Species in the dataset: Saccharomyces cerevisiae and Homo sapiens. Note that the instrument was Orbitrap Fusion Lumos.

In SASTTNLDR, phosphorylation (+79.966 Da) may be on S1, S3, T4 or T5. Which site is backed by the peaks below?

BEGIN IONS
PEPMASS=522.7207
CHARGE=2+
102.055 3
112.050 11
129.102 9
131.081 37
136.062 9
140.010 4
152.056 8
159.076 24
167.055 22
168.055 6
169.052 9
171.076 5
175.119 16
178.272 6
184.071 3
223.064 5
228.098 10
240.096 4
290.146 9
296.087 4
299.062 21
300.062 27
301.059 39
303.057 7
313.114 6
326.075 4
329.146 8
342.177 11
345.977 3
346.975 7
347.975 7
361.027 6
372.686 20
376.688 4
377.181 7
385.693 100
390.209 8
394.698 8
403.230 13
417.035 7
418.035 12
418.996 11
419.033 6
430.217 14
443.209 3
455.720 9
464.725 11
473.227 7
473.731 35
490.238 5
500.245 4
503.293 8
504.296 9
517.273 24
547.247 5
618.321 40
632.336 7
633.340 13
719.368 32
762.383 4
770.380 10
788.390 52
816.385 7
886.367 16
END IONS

It sits on S3: SAS[+79.9663]TTNLDR. S3 fits b3 at 326.075 and y6 at 719.368; the alternative, T4, fails to. The evidence from b2 at 159.076 and y7 at 886.367 fits S3 and not S1. What is seen for b3 at 326.075, y5 at 618.321 and y6 at 719.368 fits S3 and does not fit T5.

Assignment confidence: very high, 99%
Peak identities: 175.119 = y1, 290.146 = y2, 403.230 = y3, 517.273 = y4, 618.321 = y5, 719.368 = y6, 886.367 = y7, 159.076 = b2, 326.075 = b3, 500.245 = y4-NH3, 788.390 = y7-H3PO4, 394.698 = y7-H3PO4²⁺, 430.217 = y8-H3PO4²⁺, 228.098 = b3-H3PO4, 329.146 = b4-H3PO4, 131.081 = a2, 473.731 = precursor-H3PO4²⁺